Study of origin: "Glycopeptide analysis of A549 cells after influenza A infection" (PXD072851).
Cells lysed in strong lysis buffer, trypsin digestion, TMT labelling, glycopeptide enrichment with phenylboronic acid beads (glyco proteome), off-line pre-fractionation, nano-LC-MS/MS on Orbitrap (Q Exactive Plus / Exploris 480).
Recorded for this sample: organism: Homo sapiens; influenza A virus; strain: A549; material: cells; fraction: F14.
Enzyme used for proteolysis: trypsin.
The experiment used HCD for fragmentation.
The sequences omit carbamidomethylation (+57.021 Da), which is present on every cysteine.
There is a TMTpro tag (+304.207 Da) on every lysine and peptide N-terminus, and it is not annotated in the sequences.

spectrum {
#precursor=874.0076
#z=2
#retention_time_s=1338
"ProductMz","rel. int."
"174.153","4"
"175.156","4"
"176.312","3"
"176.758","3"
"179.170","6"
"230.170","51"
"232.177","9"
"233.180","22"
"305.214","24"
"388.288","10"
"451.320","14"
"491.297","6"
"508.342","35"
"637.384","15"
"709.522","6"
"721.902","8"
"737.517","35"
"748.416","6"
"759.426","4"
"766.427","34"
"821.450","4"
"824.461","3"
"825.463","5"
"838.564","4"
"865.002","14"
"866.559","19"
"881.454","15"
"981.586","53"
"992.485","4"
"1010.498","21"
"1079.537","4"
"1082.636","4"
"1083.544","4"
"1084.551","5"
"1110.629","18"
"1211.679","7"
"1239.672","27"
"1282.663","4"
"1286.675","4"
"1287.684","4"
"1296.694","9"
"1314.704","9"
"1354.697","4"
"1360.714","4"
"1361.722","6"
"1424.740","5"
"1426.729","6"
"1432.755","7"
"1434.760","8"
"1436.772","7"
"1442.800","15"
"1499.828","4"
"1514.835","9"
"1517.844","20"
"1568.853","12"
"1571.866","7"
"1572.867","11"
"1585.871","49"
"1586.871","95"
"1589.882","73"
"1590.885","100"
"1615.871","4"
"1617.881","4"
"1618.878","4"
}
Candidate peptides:
1) KEDEEGK: 99%
Modifications: only the fixed ones
Formula: C57[13C]21H130N12[15N]6O25
Calculated mass: 1745.9981 Da
Precursor mass error: +1.4 ppm
Intensity explained: 37%
From protein: Translocation protein SEC62 (SEC62, Q99442)
Position in protein: 318-324
Observed mass: 1746.001 Da
Order not fixed by the main ion series: none
Annotation:
* 305.214 = cleaved tag
* 451.320 = y1
* 508.342 = y2
* 637.384 = y3
* 709.522 = a1
* 737.517 = b1
* 748.416 = y4-H2O
* 766.427 = y4
* 838.564 = a2
* 865.002 = prec-H2O++
* 866.559 = b2
* 881.454 = y5
* 981.586 = b3
* 992.485 = y6-H2O
* 1010.498 = y6
* 1082.636 = a4
* 1110.629 = b4
* 1211.679 = a5
* 1239.672 = b5
* 1296.694 = b6